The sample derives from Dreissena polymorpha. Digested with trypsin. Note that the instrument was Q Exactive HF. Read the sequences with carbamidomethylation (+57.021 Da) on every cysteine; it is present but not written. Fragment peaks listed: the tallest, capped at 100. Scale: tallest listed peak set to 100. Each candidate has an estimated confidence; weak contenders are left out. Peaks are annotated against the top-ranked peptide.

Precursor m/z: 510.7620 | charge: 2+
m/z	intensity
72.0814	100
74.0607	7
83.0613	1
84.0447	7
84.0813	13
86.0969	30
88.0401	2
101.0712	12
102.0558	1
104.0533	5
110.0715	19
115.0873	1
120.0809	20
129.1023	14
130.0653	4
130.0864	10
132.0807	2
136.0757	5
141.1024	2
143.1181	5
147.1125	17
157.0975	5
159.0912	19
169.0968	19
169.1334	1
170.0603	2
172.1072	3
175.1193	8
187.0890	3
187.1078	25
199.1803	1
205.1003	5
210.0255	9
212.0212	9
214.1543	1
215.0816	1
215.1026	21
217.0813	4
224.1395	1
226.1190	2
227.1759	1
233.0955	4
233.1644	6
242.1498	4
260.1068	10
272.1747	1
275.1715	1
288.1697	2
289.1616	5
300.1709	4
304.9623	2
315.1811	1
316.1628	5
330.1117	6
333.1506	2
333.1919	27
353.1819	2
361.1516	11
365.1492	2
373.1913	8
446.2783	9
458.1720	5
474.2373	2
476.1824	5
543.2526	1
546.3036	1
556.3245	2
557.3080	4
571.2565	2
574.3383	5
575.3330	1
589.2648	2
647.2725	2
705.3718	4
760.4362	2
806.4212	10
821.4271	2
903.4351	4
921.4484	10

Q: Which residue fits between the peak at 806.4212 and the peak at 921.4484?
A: For a gap of 115.0272, the match is aspartate (D), with residue mass 115.0269.

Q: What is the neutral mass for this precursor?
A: 1019.509 Da = 2 × (m/z − 1.00728).

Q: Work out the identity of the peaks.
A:
ion	m/z
imm V	72.0814
imm L/I	86.0969
y2	333.1919
a2	187.1078
b2	215.1026
imm W	159.0912
y1	147.1125
y1-H2O	129.1023
imm K-NH3	84.0813
imm Q	101.0712
TMQ internal	361.1516
y6	806.4212
y1-NH3	130.0864
MQ internal	260.1068
y7	921.4484
y3	446.2783
MQL internal	373.1913
imm Q-NH3	84.0447
imm T	74.0607
imm M	104.0533
TM-CO internal	205.1003
DTMQ internal	476.1824
y4	574.3383
y2-NH3	316.1628
y7-H2O	903.4351
QL internal	242.1498
LW internal	300.1709
y5	705.3718
DT internal	217.0813
y4-NH3	557.3080
TM internal	233.0955
TMQL internal	474.2373
y4-H2O	556.3245
imm D	88.0401
QL-CO internal	214.1543
LW-CO internal	272.1747
y2-H2O	315.1811

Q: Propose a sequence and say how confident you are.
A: VDTMQLWK (99%)